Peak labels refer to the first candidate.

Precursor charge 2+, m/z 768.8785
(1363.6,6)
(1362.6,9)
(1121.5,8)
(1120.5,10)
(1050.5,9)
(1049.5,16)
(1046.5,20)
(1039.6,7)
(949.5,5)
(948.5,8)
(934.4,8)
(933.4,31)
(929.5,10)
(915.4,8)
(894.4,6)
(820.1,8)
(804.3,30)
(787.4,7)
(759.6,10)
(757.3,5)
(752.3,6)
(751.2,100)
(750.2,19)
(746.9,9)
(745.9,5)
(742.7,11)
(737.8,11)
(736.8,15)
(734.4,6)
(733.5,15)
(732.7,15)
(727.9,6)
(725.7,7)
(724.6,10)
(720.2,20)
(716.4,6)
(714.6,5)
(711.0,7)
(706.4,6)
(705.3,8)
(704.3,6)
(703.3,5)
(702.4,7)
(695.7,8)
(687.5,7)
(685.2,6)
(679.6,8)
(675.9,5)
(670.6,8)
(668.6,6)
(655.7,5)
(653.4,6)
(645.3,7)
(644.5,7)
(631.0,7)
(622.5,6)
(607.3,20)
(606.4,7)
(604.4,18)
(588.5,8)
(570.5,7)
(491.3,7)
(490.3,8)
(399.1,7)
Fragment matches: 490.3 (y4), 933.4 (y8), 1046.5 (y9 +I), 1362.6 (b12), 604.4 (b5 or y5), 733.5 (y6 or b6), 804.3 (y7 or b7), 915.4 (b8-H2O or y8-H2O), 934.4 (y8 13C), 1363.6 (b12 13C)
Top candidate: DVLYIEAENSEVR
Certainty: very strong, 99%
PTMs: none
Precursor mass error: -2.8 ppm
Explained intensity: 22%
Precursor neutral mass: 1535.742 Da

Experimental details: Peptides were generated by digestion with trypsin. Instrument and fragmentation method: LTQ Orbitrap Velos, CID. MS2 resolution: low (0.5 m/z tolerance).